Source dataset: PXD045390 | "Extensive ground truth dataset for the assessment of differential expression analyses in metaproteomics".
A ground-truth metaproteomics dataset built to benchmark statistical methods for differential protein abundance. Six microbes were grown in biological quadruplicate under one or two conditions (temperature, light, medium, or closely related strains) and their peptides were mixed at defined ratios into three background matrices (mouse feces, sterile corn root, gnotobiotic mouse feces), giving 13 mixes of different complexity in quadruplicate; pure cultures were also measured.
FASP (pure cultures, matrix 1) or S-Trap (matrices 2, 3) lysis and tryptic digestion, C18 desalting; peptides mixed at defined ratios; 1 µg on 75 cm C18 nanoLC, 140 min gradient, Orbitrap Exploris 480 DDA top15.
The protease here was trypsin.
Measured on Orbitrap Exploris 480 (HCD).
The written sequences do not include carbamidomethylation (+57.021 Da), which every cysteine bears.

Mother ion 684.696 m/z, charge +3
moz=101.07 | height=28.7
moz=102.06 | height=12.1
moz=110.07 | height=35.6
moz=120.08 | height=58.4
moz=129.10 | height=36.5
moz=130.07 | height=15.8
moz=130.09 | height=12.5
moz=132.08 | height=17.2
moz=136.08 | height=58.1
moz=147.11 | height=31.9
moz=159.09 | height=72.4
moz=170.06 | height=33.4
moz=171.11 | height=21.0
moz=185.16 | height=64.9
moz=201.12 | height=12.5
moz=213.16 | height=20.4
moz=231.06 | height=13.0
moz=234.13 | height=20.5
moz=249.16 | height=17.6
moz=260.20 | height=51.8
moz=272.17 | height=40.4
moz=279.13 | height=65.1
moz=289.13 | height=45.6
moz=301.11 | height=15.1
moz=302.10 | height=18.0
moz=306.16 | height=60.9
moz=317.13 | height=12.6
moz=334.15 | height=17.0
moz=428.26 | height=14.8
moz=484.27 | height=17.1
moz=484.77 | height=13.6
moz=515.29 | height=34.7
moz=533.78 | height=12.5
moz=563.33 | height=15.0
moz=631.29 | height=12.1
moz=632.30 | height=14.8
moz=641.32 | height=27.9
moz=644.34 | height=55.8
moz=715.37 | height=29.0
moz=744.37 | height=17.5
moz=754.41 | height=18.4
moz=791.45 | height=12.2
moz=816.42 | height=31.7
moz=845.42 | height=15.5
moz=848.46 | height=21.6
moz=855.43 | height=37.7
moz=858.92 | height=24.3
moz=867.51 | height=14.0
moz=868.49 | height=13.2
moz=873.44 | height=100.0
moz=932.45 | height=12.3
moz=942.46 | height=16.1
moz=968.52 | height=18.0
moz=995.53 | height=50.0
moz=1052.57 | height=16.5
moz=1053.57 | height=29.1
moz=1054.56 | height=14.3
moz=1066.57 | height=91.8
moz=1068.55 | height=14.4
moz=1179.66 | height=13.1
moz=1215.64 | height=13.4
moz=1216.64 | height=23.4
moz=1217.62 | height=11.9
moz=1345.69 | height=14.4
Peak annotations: y9 873.44, b10 1066.57, immonium F 120.08, y6 644.34, b9 995.53, y2 272.17, y9-18 855.43, immonium H 110.07, y5 515.29, y8 816.42, y7 715.37, immonium Q 101.07, b8 848.46, y10-18 968.52, b5 563.33, y4 428.26, y10-18^2 484.77, b11 1179.66, b10^2 533.78, b7 791.45, immonium E 102.06
Rank 1: AQIHILDGFAIGTAESGVPR
Probability correct: 0.90
Monoisotopic mass: 2051.0800 Da; Explained intensity: 40%; Order taken from the database: A1-I5, L6-D7, G17-V18, P19-R20
Likely also present: WFADNAEYGQLLHEDLK, 3+, precursor 683.66. Ions: y1 147.11, y2 260.20, b2 334.15, y5 641.32, y6 754.41, y9 1052.57, y10 1215.64